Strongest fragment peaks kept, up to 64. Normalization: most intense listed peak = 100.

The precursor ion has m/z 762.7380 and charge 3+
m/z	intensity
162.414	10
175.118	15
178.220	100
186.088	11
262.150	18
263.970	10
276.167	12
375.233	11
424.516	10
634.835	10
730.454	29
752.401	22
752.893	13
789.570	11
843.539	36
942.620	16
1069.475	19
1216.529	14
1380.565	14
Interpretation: IQSGHSLEGC[Carbamidomethyl]FQVIK[GG]LLSR
Est. probability: 90%
Other contenders: nothing close
Modified residues: carbamidomethylation on C10 and a diglycine remnant of ubiquitin on K15
Chemical formula: C99H164N30O30S
Calculated mass: 2285.1950 Da
Precursor error: -1.3 ppm
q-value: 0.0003
From protein: Ubiquitin-like modifier-activating enzyme 6 (UBA6, A0AVT1)
Protein positions: 673-691
Order taken from the database: I1-C10, Q12-V13, K15-L16
Peak annotations:
162.414	10	n/a
175.118	15	y1
178.220	100	n/a
186.088	11	n/a
262.150	18	y2
263.970	10	n/a
276.167	12	n/a
375.233	11	y3
424.516	10	n/a
634.835	10	n/a
730.454	29	y5
752.401	22	n/a
752.893	13	n/a
789.570	11	n/a
843.539	36	y6
942.620	16	n/a
1069.475	19	b10
1216.529	14	b11
1380.565	14	n/a

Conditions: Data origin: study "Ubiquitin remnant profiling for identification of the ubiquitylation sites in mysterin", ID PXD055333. The specimen is from Homo sapiens. Experimental condition: strain: HEK293T; material: cells; genotype: mysterin RING finger mutant (H4014N) overexpression; extract: K-ε-GG ubiquitin remnant peptide enrichment. Proteolysis was carried out with trypsin. Recorded with HCD fragmentation (instrument: Orbitrap Fusion Lumos).